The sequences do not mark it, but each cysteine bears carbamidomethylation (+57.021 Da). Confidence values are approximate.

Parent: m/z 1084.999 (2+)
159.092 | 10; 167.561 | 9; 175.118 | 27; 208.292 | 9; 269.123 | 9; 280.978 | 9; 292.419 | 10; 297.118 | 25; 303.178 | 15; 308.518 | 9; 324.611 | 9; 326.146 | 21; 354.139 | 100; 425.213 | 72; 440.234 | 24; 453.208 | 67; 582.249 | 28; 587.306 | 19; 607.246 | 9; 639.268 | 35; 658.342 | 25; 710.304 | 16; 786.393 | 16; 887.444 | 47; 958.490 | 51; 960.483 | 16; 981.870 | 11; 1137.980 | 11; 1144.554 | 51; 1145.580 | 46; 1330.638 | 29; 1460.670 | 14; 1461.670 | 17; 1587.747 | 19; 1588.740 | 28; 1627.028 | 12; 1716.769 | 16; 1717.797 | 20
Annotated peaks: 175.118 [y1+]; 303.178 [y2+]; 440.234 [y3+]; 587.306 [y4+]; 658.342 [y5+]; 786.393 [y6+]; 887.444 [y7+]; 958.490 [y8+]; 1144.554 [y9+]; 1330.638 [y10+]; 1587.747 [y13+]; 1716.769 [y14+]; 297.118 [b4+]; 354.139 [b5+]; 453.208 [b6+]; 582.249 [b7+]; 639.268 [b8+]; 710.304 [b9+]; 269.123 [a4+]; 326.146 [a5+]; 425.213 [a6+]; 159.092 [imm. W]; 1588.740 [y13+ isotope]
Hits:
#1 [Gln->pyro-Glu]-QGAGGVEGAEWWATQAFHQR (99%)
Molecular formula: C97H133N29O29
Theoretical neutral mass: 2167.9824 Da
Bonds covered: 16 of 19
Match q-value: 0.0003
Measured neutral mass: 2167.983 Da

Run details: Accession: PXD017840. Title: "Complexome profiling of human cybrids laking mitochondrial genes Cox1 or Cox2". The sample was prepared from Homo sapiens. Sample conditions: run type: fraction series; strain: 143B osteosarcoma-derived cybrid; genotype: lacking mitochondrial MT-CO2 (Cox2); extract: blue-native gel slice, in-gel tryptic digest; fraction: 36. The proteins had been digested by trypsin. Recorded with HCD fragmentation (instrument: Q Exactive).